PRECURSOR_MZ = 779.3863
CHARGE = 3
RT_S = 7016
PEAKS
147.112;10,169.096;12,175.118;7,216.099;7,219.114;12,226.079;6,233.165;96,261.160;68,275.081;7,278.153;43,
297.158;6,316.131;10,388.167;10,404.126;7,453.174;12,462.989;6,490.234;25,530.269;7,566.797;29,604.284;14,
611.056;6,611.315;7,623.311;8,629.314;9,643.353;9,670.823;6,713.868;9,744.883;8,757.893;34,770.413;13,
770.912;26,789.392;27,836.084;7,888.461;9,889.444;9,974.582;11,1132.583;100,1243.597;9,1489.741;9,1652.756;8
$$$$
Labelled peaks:
147.11 → y_1 +K
278.15 → y_2 +M
490.23 → y_4 +PD
789.39 → y_6 +K[Carbamidomethyl]N
888.46 → y_7 +V
1132.58 → y_9 +PF
566.80 → y_9++
744.88 → y_12++ +LDQ
261.16 → b_2 +FL
233.17 → a_2
275.08 → internal NC[Carbamidomethyl]
388.17 → internal NC[Carbamidomethyl]L
404.13 → internal ENC[Carbamidomethyl]
643.35 → internal PFVK[Carbamidomethyl]N
Rank 1: FLAENC[Carbamidomethyl]LLDQPFVK[Carbamidomethyl]NPDMK
Est. probability: 0.75
Precursor neutral mass: 2335.137 Da

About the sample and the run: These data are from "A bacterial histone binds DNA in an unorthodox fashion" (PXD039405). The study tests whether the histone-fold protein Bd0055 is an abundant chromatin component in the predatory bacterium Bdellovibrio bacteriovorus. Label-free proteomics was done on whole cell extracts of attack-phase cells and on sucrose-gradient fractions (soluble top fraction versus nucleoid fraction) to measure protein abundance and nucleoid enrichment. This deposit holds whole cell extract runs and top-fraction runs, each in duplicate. Sample conditions: organism: Bdellovibrio bacteriovorus; material: cells; extract: whole cell extract; method: Q Exactive, HCD, 120 min gradient. Proteolysis: trypsin. MS/MS fragmentation: HCD.